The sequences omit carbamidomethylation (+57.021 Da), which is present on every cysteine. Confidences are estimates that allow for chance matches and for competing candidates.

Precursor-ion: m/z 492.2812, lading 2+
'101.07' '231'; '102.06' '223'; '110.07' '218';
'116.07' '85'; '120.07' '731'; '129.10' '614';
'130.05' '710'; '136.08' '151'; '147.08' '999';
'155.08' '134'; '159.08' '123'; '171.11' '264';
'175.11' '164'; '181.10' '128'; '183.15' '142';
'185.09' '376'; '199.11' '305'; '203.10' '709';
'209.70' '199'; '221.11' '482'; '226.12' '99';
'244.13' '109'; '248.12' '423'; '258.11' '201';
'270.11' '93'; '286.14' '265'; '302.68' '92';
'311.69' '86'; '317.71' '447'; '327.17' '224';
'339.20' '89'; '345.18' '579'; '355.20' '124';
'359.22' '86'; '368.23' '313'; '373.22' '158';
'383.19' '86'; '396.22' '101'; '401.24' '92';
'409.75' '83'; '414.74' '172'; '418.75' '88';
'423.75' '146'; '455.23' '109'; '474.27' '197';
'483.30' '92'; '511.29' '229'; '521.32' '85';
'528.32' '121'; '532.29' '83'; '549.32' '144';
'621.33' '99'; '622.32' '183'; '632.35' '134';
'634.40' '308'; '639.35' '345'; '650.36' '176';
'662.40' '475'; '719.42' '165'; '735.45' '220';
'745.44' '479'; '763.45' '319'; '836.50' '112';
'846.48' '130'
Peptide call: KRTYLTTT
Estimated probability: 0.99
Molecular formula: C43H74N12O14 | Monoisotopic mass: 982.5447 Da | Error: +3.2 ppm | Cleavages seen: 4 of 7 | Order taken from the database: K1-Y4
Peak annotations: 120.07: y1+, 203.10: y2-H2O+, 221.11: y2+, 745.44: b6-H2O+, 662.40: b5+, 763.45: b6+, 634.40: a5+, 102.06: y1-H2O+, 735.45: a6+, 373.22: b6-H2O++, 136.08: Y immonium, 423.75: b7-H2O++, 549.32: b4+, 846.48: b7-H2O+, 521.32: a4+, 532.29: b4-NH3+

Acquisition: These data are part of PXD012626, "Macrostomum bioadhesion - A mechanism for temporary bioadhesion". Taxon: Macrostomum lignano. Recorded for this sample: strain: DV1; material: tail tissue; extract: deglycosylated. Protease: Lys-N. Spectra were recorded on Q Exactive using HCD fragmentation.